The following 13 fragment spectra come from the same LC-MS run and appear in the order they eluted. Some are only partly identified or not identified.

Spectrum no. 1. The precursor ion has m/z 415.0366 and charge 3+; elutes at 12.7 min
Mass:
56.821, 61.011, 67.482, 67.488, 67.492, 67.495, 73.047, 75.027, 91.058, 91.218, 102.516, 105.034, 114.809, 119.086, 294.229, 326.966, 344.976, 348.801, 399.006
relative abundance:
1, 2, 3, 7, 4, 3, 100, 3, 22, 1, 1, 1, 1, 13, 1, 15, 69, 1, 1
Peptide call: unknown

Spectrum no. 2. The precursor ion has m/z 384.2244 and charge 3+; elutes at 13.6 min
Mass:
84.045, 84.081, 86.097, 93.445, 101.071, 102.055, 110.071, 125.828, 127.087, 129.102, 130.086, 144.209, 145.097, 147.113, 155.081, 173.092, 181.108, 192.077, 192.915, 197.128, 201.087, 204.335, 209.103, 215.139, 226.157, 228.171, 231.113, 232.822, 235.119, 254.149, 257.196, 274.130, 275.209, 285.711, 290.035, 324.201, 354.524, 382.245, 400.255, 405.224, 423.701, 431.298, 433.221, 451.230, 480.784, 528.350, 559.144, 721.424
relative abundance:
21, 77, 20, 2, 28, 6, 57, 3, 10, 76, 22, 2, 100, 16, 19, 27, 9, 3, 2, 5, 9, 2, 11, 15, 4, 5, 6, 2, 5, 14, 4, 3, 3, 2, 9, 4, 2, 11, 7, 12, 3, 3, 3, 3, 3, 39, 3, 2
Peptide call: TAELAHPGVKK
Confidence: 85%
Mods: none; Protein's organism: Priestia megaterium; Order not fixed by the main ion series: T1-A2, E3-H6, G8-V9
Marked peaks:
- Imm-E-H2O, 84.045
- Imm-K-NH3, 84.081
- Imm-L/I, 86.097
- Imm-E, 102.055
- Imm-H, 110.071
- y1-H2O, 129.102
- y1-NH3, 130.086
- a2, 145.097
- y1, 147.113
- b2-H2O, 155.081
- b2, 173.092
- AH-CO internal, 181.108
- AE internal, 201.087
- AH internal, 209.103
- VK internal, 228.171
- HP internal, 235.119
- PGV internal, 254.149
- y2-H2O, 257.196
- y2, 275.209
- PGVK internal, 382.245
- y4, 431.298
- ELAH internal, 451.230
- y9-H2O^2+, 480.784
- y5, 528.350

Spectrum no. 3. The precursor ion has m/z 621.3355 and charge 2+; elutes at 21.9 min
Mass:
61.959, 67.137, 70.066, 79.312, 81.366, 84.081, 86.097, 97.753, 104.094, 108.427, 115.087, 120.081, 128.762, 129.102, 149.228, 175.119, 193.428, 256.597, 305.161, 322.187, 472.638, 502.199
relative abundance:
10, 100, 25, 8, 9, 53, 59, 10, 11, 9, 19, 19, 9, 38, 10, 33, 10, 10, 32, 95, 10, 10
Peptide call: KKLYSANDFR
Confidence: 60%
Marked peaks:
- Imm-K-NH3, 84.081
- Imm-L/I, 86.097
- Imm-F, 120.081
- y1, 175.119
- y2-NH3, 305.161
- y2, 322.187

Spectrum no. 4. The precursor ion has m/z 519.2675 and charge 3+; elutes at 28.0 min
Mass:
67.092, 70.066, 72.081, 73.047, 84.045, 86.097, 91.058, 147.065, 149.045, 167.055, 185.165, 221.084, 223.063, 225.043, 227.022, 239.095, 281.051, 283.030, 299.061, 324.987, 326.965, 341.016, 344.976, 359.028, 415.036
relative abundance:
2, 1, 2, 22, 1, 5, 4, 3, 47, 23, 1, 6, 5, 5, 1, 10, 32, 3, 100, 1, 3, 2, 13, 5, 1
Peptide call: none found

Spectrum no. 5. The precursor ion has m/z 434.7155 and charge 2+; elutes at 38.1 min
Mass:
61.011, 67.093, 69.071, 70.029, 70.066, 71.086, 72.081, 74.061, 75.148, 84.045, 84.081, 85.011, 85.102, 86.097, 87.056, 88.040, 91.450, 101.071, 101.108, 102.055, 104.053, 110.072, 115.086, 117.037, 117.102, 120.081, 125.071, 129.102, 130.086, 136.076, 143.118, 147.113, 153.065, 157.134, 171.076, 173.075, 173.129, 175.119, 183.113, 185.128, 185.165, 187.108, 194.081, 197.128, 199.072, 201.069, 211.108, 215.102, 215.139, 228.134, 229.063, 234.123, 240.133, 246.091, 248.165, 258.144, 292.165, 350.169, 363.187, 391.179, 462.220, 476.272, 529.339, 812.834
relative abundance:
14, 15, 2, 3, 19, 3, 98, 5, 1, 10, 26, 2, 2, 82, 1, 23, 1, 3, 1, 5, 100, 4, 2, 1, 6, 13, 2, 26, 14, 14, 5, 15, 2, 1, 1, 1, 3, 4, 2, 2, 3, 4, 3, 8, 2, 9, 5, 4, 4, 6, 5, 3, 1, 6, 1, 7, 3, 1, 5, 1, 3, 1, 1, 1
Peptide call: MNFLSEK
Confidence: 45%
Marked peaks:
- Imm-E-H2O, 84.045
- Imm-K-NH3, 84.081
- Imm-L/I, 86.097
- Imm-N, 87.056
- Imm-K, 101.108
- Imm-E, 102.055
- Imm-M, 104.053
- Imm-F, 120.081
- y1-H2O, 129.102
- y1-NH3, 130.086
- y1, 147.113
- b2-NH3, 229.063
- b2, 246.091
- y2-H2O, 258.144
- y3, 363.187
- y4, 476.272

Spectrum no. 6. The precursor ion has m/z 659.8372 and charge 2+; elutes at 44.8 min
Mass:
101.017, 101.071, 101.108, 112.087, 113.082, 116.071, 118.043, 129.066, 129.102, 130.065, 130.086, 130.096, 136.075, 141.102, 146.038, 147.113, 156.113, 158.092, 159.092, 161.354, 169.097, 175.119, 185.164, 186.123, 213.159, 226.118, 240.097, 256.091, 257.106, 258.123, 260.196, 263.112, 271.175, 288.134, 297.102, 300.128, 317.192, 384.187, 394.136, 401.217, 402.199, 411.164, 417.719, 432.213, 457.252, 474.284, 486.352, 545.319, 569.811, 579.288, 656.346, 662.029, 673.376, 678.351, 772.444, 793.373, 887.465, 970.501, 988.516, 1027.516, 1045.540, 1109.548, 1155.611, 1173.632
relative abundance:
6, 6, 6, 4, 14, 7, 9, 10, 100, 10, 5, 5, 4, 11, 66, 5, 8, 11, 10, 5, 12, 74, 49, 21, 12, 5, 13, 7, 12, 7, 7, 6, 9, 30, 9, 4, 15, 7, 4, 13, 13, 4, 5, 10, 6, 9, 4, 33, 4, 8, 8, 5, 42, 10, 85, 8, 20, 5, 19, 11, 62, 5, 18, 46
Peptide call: no peptide assigned

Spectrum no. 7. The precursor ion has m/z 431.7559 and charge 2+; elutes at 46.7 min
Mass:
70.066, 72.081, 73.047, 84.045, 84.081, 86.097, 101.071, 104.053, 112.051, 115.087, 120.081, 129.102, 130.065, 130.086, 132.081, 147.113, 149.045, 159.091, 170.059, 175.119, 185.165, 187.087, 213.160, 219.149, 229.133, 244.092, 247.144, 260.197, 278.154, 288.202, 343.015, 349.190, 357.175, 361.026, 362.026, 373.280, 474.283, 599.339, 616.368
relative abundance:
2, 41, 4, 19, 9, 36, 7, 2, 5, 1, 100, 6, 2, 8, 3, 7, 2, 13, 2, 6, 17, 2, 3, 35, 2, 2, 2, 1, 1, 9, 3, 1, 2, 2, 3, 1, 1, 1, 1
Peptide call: FVQDLIK
Confidence: 55%
Marked peaks:
- Imm-V, 72.081
- Imm-Q-NH3, 84.045
- Imm-K-NH3, 84.081
- Imm-L/I, 86.097
- Imm-Q, 101.071
- Imm-F, 120.081
- y1-H2O, 129.102
- y1-NH3, 130.086
- y1, 147.113
- a2, 219.149
- b2-H2O, 229.133
- QD internal, 244.092
- b2, 247.144
- y2, 260.197
- QDL internal, 357.175
- y3, 373.280
- y5-NH3, 599.339
- y5, 616.368

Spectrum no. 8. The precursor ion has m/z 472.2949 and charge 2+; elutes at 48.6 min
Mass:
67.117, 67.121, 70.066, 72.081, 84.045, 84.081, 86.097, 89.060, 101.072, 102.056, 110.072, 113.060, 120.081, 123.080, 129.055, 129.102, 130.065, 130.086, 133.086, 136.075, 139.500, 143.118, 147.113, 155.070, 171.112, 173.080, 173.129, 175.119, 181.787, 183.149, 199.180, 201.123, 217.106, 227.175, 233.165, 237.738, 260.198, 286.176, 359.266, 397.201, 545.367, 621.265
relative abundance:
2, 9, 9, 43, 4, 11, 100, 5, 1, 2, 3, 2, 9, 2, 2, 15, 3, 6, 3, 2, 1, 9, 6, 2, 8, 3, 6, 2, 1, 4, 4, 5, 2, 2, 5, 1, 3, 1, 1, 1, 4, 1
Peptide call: LGVESVVIK
Confidence: 65%
Marked peaks:
- Imm-V, 72.081
- Imm-E-H2O, 84.045
- Imm-K-NH3, 84.081
- Imm-L/I, 86.097
- Imm-E, 102.056
- y1-H2O, 129.102
- y1-NH3, 130.086
- a2, 143.118
- y1, 147.113
- b2, 171.112
- y2, 260.198
- SVV internal, 286.176
- y3, 359.266
- y5, 545.367

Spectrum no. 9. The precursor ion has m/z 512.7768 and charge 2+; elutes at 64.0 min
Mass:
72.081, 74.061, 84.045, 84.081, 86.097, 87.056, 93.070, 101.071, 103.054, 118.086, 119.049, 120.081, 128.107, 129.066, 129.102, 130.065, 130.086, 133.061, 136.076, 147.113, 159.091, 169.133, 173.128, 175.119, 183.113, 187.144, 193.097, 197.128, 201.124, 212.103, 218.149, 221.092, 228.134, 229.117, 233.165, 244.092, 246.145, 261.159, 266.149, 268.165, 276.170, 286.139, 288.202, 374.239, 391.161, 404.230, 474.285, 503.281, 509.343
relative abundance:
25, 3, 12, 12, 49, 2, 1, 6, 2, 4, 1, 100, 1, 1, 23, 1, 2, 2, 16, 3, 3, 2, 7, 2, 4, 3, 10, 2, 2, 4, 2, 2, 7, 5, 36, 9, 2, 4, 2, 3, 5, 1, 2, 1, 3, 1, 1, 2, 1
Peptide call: unknown

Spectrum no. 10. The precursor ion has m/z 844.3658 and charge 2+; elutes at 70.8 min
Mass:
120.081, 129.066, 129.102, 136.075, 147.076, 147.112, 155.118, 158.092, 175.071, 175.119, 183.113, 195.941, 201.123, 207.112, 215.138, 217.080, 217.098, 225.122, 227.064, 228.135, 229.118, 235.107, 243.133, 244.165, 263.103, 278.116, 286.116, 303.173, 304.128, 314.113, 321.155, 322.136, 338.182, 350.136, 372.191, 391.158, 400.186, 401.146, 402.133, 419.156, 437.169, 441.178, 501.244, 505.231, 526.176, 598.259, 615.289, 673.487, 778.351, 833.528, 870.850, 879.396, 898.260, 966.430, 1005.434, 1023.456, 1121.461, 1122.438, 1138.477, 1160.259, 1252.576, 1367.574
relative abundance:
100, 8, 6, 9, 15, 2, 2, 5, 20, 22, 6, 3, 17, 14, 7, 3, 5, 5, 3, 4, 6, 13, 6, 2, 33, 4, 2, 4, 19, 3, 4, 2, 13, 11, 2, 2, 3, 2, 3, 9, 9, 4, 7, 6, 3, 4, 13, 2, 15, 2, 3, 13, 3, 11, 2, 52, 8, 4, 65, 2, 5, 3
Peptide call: no peptide assigned

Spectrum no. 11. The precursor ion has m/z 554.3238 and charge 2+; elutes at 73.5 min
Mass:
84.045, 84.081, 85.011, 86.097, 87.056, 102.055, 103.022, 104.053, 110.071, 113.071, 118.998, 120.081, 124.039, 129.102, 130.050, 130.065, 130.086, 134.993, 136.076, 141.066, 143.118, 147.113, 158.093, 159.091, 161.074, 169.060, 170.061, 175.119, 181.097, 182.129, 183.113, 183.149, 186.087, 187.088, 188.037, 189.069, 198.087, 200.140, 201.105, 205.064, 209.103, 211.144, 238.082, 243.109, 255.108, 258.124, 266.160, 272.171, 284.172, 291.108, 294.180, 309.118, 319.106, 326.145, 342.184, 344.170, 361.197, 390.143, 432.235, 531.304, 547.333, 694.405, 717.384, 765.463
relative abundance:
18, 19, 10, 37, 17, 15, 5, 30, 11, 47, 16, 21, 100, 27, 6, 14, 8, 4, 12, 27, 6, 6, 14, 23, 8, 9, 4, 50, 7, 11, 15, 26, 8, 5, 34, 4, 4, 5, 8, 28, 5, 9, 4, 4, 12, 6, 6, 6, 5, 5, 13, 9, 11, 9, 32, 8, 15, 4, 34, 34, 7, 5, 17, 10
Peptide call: not identified

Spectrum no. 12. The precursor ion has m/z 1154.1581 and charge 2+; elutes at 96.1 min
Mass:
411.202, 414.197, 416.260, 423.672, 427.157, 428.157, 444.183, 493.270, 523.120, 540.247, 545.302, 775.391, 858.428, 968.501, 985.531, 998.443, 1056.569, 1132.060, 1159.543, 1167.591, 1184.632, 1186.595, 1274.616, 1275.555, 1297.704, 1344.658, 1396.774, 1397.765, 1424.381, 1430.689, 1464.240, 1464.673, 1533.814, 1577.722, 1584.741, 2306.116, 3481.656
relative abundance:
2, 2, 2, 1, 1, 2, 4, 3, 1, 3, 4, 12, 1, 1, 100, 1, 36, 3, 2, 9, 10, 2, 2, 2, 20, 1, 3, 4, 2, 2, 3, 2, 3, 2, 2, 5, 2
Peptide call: unidentified

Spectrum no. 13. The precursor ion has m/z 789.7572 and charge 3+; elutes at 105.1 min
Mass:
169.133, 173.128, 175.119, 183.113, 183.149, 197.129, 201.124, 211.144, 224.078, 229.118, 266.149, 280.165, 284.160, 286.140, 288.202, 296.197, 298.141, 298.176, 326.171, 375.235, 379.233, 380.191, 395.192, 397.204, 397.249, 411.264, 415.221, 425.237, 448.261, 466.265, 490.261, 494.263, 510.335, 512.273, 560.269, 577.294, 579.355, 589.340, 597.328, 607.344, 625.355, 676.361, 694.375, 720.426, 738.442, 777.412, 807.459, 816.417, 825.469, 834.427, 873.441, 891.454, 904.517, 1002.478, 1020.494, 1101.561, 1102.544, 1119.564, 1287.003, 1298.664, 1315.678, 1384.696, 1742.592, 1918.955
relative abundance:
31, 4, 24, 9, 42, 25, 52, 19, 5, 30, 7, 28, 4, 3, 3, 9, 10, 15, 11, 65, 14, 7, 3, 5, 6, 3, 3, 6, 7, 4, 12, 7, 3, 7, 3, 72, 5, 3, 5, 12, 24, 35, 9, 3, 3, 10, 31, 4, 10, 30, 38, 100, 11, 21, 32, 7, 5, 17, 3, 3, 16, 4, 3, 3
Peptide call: unknown

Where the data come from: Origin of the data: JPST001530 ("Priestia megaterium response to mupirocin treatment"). Source species: Priestia megaterium NBRC 15308 = ATCC 14581. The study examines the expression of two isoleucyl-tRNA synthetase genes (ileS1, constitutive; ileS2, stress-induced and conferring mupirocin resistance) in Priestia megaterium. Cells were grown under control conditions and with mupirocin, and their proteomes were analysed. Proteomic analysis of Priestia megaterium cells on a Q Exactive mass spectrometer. Experimental condition: strain: NBRC 15308 (ATCC 14581). Proteins were proteolysed with trypsin. Instrument = Q Exactive.